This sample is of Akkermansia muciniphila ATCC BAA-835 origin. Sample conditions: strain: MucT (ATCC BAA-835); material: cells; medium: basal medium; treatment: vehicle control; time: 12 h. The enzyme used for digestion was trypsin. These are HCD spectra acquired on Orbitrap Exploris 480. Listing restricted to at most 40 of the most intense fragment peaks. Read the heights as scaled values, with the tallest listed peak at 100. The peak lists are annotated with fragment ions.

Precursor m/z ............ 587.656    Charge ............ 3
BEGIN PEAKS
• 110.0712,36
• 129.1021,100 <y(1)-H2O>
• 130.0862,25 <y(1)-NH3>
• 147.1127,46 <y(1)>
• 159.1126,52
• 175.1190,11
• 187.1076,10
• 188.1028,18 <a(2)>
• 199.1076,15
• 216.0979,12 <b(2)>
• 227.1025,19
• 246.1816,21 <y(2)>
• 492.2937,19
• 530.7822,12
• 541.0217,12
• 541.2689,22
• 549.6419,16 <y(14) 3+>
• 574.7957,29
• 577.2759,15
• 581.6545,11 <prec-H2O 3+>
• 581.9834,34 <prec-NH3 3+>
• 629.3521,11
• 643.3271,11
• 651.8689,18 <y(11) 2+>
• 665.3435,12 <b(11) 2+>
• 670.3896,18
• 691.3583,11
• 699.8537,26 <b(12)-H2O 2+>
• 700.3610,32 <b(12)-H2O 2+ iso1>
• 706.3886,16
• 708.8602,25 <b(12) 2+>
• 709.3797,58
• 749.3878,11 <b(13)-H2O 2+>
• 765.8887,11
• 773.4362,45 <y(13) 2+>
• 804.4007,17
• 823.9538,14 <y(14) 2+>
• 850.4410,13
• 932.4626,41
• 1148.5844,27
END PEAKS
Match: NTKDEPRFELVSVVK, probability 99%
PTMs: none
Molecular formula: C78H129N21O25
Calculated monoisotopic mass: 1759.9468 Da
Matched intensity: 49%
Cleavages seen: 7 of 14
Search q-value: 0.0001
From protein: Uncharacterized protein (Amuc_1099, B2UR40)
Protein positions: 214-228
Taxon: Akkermansia muciniphila
Measured neutral mass: 1759.946 Da